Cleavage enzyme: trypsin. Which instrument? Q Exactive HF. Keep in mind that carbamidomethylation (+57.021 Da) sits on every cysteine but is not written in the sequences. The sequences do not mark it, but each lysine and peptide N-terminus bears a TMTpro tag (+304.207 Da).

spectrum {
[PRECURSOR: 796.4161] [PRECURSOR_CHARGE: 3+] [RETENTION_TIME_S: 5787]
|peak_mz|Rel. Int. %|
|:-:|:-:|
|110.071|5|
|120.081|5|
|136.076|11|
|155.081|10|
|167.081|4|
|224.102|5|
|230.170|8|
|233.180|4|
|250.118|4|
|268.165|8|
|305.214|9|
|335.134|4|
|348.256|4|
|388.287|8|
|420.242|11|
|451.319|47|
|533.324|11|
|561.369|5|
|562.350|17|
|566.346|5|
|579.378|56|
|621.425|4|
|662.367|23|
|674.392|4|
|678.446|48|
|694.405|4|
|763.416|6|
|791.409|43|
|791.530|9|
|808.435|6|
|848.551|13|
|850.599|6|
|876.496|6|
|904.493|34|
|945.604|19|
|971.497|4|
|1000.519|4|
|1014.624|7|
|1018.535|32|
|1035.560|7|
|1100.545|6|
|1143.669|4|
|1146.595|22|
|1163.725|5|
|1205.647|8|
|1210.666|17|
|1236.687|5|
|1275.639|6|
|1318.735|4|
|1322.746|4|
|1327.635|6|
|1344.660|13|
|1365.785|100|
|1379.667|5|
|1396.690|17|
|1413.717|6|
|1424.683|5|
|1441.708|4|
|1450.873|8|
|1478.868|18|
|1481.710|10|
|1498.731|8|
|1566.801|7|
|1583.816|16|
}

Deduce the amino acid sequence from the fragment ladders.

The neutral mass calculated from the precursor m/z 796.4161 and charge 3+ is 2386.226 Da.

y ions: C-terminus first, starting mass water plus a proton (19.018):
y1 451.319: +432.301 = K(+304.21)
y2 579.378: +128.059 = Q
y3 678.446: +99.068 = V
y4 791.530: +113.084 = L/I
y5 848.551: +57.021 = G
y6 945.604: +97.053 = P
Remaining mass between the last y ion and MH+: 1441.63 = a gap (residues unknown)

b ions: N-terminus first, starting mass one proton (1.007):
b1 420.242: +419.235 = D with the terminal +304.21
b2 533.324: +113.082 = L/I
b3 662.367: +129.043 = E
b4 791.409: +129.042 = E
b5 904.493: +113.084 = L/I
b6 1018.535: +114.042 = N
b7 1146.595: +128.060 = Q
b8 1275.639: +129.044 = E

Joining the ladders at b 1275.639 and y 945.604: 167.00 = S(+79.97)

It matches DLEELNQES(ph)PGLVQK, which is 2386.228 Da by calculation. Telling L from I takes more than these masses.

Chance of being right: 0.99
Labelled peaks: {"y2": 579.38, "y3": 678.45, "y1": 451.32, "b4": 791.41, "b5": 904.49, "b6": 1018.54, "b3": 662.37, "b7": 1146.60, "y6": 945.60, "y2-NH3": 562.35, "y5": 848.55, "b9-H3PO4": 1344.66, "b1": 420.24, "b2": 533.32, "PG internal": 155.08, "y4": 791.53, "cleaved tag": 305.21, "PGL internal": 268.17, "b11-H3PO4": 1498.73, "y7-H3PO4": 1014.62, "a5": 876.50, "a4": 763.42, "b8": 1275.64, "y2-H2O": 561.37, "b10-H3PO4": 1441.71, "y8-H3PO4": 1143.67, "b6-H2O": 1000.52}